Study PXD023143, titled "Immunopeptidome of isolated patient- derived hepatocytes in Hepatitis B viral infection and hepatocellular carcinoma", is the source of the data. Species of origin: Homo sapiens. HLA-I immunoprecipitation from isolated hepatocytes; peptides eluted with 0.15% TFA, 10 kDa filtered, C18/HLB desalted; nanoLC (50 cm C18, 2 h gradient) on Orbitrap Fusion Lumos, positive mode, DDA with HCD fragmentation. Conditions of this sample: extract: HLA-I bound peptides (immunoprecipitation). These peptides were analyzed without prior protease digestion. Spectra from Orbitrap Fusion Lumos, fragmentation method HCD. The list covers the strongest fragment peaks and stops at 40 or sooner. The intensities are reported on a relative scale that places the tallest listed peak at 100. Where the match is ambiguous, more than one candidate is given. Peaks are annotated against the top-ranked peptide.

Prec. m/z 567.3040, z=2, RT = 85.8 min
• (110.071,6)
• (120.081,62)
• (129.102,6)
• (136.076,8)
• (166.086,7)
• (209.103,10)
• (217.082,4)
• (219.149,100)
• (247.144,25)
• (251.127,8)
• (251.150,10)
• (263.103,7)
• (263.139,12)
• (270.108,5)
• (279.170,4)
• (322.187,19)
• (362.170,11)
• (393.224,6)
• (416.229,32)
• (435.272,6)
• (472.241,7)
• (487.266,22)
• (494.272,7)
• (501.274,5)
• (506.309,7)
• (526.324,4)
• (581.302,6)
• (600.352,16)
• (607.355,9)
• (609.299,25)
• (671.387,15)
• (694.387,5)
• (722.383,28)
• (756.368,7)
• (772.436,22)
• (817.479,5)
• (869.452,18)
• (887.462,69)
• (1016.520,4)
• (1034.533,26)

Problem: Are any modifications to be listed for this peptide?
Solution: No reportable modification.

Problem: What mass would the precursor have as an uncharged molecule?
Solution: Neutral mass: 1132.593 Da; formula: (m/z − 1.00728) × 2.

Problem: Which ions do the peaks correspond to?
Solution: 166.086 is y1; 279.170 is y2; 416.229 is y3; 487.266 is y4; 600.352 is y5; 671.387 is y6; 772.436 is y7; 887.462 is y8; 1034.533 is y9; 247.144 is b2; 362.170 is b3; 869.452 is y8-H2O; 1016.520 is y9-H2O; 219.149 is a2; 209.103 is internal AH; 217.082 is internal DT; 251.150 is internal HL; 263.103 is internal FD; 322.187 is internal IAH; 393.224 is internal AIAH; 435.272 is internal IAHL; 110.071 is imm. H; 120.081 is imm. F

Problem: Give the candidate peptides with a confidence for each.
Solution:
  VFDTAIAHLF [high, 99%]

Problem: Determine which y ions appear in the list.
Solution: y1, y2, y3, y4, y5, y6, y7, y8 and y9.

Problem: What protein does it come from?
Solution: E3 ubiquitin-protein ligase SIAH2 (SIAH2, O43255), residues 298 to 307.